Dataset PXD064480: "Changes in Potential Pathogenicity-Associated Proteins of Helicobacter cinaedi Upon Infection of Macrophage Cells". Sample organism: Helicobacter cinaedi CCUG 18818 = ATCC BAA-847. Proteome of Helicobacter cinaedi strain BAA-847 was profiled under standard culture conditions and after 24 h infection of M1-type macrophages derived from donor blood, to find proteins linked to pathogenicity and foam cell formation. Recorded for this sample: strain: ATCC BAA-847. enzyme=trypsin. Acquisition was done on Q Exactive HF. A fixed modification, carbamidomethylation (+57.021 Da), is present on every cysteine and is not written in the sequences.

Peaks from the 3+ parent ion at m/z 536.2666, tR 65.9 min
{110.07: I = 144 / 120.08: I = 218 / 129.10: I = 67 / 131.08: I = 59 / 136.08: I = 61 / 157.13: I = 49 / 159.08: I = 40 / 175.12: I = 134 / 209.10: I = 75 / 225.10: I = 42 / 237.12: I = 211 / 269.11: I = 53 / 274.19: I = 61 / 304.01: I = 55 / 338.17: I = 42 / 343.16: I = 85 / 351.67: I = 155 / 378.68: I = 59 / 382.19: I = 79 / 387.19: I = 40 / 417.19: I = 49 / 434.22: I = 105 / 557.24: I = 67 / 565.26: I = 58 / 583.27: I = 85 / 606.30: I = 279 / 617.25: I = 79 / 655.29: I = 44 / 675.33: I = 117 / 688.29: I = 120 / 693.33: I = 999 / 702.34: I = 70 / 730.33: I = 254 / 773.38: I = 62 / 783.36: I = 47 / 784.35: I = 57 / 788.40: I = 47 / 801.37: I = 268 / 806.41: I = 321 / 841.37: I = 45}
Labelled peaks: 175.12 y1 +R, 274.19 y2 +V, 434.22 y3 +C, 606.30 y5 +AT, 693.33 y6 +S, 806.41 y7 +I, 382.19 b3 +IMH, 583.27 b5 +SN, 730.33 b6 +F, 801.37 b7 +A, 417.19 y3-17, 675.33 y6-18, 338.17 y6-18(2+), 788.40 y7-18, 565.26 b5-18, 783.36 b7-18, 784.35 b7-17, 702.34 a6, 773.38 a7, 131.08 internal-SA-28, 159.08 internal-SA, 225.10 internal-HS, 269.11 internal-MH, 110.07 immonium H, 120.08 immonium F
Candidate sequences:
#1 IMHSNFAISATCVR: confident
Modified residues: only the fixed ones
Elemental formula: C68H111N21O20S2
Explained intensity: 75%
Cleavages seen: 9 of 13
Measured neutral mass: 1605.778 Da
Residues the ladder does not order: I1-H3, S4-N5, A10-T11